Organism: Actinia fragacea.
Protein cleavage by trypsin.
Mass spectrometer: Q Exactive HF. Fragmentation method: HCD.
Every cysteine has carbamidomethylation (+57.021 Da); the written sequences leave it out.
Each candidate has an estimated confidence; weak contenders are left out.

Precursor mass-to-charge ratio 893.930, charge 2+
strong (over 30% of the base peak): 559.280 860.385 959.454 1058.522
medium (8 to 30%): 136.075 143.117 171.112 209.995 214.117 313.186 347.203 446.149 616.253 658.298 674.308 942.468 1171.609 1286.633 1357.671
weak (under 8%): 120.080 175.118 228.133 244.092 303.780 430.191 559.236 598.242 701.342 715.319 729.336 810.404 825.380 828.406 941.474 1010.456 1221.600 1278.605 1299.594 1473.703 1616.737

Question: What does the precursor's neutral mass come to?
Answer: With 1.00728 as the proton mass, (m/z − 1.00728) × 2 = 1785.845 Da.

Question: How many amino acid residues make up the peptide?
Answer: 17 residues in total.

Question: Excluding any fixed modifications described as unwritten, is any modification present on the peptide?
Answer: Modifications to report: none.

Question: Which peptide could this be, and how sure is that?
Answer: AVGSDADIVVWDPDATR
Probability correct: 0.99

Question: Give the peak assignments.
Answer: 143.117 = a2; 171.112 = b2; 175.118 = y1; 228.133 = b3; 347.203 = y3; 430.191 = b5; 559.280 = y5; 598.242 = b7-H2O; 616.253 = b7; 674.308 = y6; 701.342 = a8; 729.336 = b8; 828.406 = b9; 860.385 = y7; 959.454 = y8; 1058.522 = y9; 1171.609 = y10; 1286.633 = y11; 1357.671 = y12; 1616.737 = y15

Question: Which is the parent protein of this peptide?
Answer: dihydropyrimidinase (LOC116307765, A0A6P8JAU8, Actinia tenebrosa), residues 396 to 412.

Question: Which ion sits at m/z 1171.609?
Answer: What appears at m/z 1171.609 is y10, namely the last 10 residues (IVVWDPDATR), charge 1+.